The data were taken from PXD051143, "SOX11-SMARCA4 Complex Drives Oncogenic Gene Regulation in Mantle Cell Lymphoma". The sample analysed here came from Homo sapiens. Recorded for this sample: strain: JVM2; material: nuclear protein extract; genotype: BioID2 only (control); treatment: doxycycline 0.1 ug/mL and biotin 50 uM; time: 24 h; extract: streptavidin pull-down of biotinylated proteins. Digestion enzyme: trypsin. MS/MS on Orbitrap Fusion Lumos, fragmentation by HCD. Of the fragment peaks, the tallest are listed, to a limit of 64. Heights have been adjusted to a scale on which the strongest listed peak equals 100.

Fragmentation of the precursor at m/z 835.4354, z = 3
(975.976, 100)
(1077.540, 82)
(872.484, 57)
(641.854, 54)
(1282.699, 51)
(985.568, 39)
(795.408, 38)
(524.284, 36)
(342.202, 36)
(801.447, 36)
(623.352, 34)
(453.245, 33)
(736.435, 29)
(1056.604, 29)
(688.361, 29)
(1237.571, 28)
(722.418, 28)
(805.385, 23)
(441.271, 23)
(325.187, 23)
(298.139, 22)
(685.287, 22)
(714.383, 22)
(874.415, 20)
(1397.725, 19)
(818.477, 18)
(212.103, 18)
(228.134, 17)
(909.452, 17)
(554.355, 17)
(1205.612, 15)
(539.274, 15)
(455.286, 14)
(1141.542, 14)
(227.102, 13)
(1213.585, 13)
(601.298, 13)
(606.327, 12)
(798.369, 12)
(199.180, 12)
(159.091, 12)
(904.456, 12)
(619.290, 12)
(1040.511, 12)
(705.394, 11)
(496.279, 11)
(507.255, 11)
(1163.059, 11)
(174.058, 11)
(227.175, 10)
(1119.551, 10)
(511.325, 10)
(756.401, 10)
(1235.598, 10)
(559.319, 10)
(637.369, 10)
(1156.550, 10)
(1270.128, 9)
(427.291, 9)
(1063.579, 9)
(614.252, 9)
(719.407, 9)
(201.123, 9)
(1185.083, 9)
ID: ILDIVPPTFSALC[Carbamidomethyl]PANPTC[Propionamide]IYK
Match confidence: 0.35
Close rivals: something else [0.65]
Assigned peaks: 975.976 [y17^2], 1077.540 [y9], 795.408 [y6], 342.202 [b3], 1237.571 [y10], 441.271 [internal LDIV], 909.452 [y7], 554.355 [b5], 539.274 [y9^2], 455.286 [b4], 601.298 [internal PPTFSA], 199.180 [a2], 619.290 [y10^2], 227.175 [b2], 427.291 [a4]